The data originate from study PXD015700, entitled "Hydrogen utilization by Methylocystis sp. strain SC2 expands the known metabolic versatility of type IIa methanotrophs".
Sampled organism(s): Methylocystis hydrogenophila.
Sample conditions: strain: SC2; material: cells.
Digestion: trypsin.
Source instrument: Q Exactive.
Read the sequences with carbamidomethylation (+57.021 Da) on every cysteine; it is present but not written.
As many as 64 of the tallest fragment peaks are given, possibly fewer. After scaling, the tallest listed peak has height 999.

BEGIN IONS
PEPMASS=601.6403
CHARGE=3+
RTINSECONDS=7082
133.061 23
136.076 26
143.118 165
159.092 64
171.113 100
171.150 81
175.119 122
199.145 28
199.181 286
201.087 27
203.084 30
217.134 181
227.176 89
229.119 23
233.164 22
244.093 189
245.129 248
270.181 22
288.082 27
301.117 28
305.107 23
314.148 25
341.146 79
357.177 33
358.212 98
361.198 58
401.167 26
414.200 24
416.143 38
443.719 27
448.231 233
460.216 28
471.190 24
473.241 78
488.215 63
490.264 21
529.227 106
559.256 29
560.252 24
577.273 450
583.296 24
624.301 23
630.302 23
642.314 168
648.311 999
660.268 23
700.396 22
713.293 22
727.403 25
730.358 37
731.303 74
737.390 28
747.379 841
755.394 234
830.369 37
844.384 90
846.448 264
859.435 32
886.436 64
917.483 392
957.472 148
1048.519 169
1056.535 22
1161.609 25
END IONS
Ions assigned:
175.12  y1
361.20  y2
448.23  y3
577.27  y4
648.31  y5
747.38  y6
846.45  y7
917.48  y8
1048.52  y9
1161.61  y10
227.18  b2
642.31  b6
755.39  b7
886.44  b8
957.47  b9
1056.54  b10
560.25  y4-NH3
630.30  y5-H2O
730.36  y6-NH3
624.30  b6-H2O
737.39  b7-H2O
199.18  a2
727.40  a7
143.12  int(AV-CO)
171.11  int(AV)
171.15  int(VV-CO)
199.15  int(VV)
201.09  int(AE)
203.08  int(MA)
229.12  int(ID)
244.09  int(DQ)
270.18  int(AVV)
288.08  int(DGD)
301.12  int(GDQ)
357.18  int(DQL)
401.17  int(IDGD)
414.20  int(GDQL)
416.14  int(DGDQ)
488.22  int(DQLM)
159.09  imm. W
Call: LIDGDQLMAVVAESWR
Confidence: almost certain
PTMs: none | Chemical formula: C79H127N21O25S | Calculated monoisotopic mass: 1801.9033 Da | Precursor error: -2.3 ppm | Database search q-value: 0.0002